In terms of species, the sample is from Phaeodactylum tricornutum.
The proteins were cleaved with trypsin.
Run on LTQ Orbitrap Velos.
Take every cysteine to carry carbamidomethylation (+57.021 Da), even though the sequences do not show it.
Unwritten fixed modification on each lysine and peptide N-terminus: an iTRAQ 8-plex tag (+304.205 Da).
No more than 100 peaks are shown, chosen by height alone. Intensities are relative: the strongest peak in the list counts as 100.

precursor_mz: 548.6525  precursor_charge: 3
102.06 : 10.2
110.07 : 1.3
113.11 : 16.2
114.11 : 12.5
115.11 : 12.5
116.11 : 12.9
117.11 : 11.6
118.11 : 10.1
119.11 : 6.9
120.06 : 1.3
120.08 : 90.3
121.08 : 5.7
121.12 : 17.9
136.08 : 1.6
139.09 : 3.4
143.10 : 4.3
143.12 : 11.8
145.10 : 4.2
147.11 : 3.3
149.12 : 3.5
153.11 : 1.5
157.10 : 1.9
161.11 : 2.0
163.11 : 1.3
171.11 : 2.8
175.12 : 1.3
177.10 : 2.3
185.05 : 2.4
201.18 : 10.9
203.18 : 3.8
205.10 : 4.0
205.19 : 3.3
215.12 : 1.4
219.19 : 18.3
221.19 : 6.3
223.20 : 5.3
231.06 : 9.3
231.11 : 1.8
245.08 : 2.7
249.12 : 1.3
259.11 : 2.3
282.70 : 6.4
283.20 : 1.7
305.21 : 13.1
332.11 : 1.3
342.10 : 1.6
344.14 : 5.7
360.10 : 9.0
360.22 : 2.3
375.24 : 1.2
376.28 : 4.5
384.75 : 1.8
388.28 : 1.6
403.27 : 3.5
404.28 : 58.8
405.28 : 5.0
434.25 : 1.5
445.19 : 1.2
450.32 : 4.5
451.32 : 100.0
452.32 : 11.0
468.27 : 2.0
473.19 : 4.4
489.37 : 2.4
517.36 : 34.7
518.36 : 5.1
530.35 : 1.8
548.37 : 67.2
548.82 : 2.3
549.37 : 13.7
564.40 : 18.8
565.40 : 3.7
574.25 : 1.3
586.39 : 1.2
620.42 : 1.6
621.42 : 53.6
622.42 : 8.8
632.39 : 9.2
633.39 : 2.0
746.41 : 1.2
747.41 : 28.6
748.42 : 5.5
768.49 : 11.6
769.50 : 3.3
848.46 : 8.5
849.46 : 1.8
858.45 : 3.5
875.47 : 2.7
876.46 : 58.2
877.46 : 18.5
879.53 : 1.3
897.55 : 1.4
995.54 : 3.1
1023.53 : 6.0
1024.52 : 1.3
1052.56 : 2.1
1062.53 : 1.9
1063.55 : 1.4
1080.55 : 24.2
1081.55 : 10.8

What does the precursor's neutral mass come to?
A neutral mass of 1642.936 Da follows from (m/z − 1.00728) × 3.

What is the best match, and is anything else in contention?
1) VIN[Deamidated]DEFGLK (99%)

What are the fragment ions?
y1 (451.32), b1 (404.28), b5 (876.46), y3 (621.42), b2 (517.36), b4 (747.41), b7 (1080.55), y2 (564.40), b5 isotope (877.46), tag reporter (121.12), tag reporter (113.11), tag ion (305.21), tag reporter (116.11), tag reporter (114.11), tag reporter (115.11), internal-GL-CO (143.12), tag reporter (117.11), y4 (768.49), y1 isotope (452.32), b7 isotope (1081.55), immonium E (102.06), tag reporter (118.11), internal-N[Deamidated]D (231.06), b3 (632.39), internal-N[Deamidated]DE (360.10), y3 isotope (622.42), a5 (848.46), tag reporter (119.11), y2++ (282.70), b6 (1023.53), internal-IN[Deamidated]D (344.14), b4 isotope (748.42), b2 isotope (518.36), b1 isotope (405.28), a1 (376.28), internal-IN[Deamidated]DE (473.19), internal-FG (205.10), y2 isotope (565.40), b5-H2O (858.45), y4 isotope (769.50), y6-NH3 (995.54), internal-GL (171.11), internal-DE (245.08), a2 (489.37), internal-FG-CO (177.10), b3 isotope (633.39), b7-H2O (1062.53), a5 isotope (849.46), y4++ (384.75), y2++ isotope (283.20)

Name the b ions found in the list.
b1, b2, b3, b4, b5, b6 and b7.